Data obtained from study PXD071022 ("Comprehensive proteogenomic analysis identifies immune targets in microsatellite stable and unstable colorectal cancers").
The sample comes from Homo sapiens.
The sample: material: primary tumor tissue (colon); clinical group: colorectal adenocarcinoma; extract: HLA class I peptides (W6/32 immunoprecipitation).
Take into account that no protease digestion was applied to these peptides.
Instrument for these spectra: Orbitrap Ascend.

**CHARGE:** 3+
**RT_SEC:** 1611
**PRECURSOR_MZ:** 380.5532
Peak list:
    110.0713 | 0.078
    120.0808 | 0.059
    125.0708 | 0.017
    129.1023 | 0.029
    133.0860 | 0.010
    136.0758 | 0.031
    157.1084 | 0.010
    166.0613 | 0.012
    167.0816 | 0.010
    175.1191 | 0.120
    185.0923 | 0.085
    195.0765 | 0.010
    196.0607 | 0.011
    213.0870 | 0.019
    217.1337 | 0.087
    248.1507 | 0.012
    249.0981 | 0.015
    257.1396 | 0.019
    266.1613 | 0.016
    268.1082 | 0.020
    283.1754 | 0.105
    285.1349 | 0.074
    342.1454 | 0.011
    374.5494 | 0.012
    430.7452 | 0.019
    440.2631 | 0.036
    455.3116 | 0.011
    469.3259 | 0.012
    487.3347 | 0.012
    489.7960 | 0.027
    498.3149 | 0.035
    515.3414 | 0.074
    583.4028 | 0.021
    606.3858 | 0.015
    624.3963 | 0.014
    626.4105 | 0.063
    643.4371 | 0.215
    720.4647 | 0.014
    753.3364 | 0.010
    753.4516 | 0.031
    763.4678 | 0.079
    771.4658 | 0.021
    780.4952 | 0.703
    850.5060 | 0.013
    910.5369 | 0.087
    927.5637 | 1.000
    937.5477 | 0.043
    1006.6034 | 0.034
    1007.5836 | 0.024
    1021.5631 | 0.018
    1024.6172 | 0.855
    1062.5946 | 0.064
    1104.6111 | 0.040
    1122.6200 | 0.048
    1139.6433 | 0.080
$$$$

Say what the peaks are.
H immonium (110.0713) | F immonium (120.0808) | y1-H2O (157.1084) | y1 (175.1191) | a2 (185.0923) | b2-H2O (195.0765) | b2 (213.0870) | int. FH-CO (257.1396) | int. HK (266.1613) | int. FH (285.1349) | b3-H2O (342.1454) | p-H2O+++ (374.5494) | int. KAIR (469.3259) | y4-NH3 (498.3149) | y4 (515.3414) | y5-NH3 (626.4105) | y5 (643.4371) | y6-NH3 (763.4678) | y6 (780.4952) | y7-NH3 (910.5369) | y7 (927.5637) | y8-NH3 (1007.5836) | y8 (1024.6172) | p (1139.6433)

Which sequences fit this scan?
DPFHKAIRR
Posterior probability: 99%

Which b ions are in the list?
b2.

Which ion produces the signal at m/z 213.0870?
m/z 213.0870: b2, the first 2 residues (DP), charge 1+.

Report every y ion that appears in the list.
y1, y4, y5, y6, y7 and y8.